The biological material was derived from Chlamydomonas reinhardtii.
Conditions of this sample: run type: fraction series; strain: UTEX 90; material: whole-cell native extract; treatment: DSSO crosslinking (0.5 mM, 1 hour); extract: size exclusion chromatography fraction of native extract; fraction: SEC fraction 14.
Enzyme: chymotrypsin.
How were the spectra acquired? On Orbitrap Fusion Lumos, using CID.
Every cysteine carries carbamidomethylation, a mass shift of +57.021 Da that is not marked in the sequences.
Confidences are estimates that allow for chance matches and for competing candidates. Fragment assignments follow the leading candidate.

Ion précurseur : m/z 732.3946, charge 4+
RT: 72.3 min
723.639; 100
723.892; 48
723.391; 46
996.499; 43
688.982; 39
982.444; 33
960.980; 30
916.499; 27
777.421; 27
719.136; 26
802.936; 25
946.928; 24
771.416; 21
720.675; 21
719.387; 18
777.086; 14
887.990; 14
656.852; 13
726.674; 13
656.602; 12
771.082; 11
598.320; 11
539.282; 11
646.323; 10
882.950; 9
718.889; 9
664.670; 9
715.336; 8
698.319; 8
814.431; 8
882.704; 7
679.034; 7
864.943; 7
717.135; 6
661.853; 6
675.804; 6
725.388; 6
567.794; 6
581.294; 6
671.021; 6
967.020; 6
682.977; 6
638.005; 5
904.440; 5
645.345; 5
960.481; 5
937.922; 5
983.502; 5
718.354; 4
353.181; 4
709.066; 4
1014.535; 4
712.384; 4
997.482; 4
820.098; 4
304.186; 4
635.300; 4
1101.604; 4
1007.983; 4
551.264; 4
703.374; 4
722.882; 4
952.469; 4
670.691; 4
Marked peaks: 718.889 [y12++], 802.936 [y14++ +PA], 887.990 [y16++ +GI], 916.499 [y17++ +G], 967.020 [y18++ +T], 712.384 [y20+++ +TT], 777.086 [y22+++ +PP], 820.098 [y23+++ +E], 598.320 [b5], 777.421 [y6-NH3], 353.181 [b3-NH3], 581.294 [b5-NH3]
Best match: QLQVEPPTTTGGIPATIEAVEKRKAEY (prob. 90%)
Precursor error: +1.6 ppm
Explained intensity: 18%
Cleavages seen: 8 of 26
From protein: Uncharacterized protein (CHLRE_11g478800v5, A0A2K3D8I4)
Species: Chlamydomonas reinhardtii
Neutral mass: 2925.549 Da
Order not fixed by the main ion series: Q1-V4, G12-I13, P14-A15, T16-Y27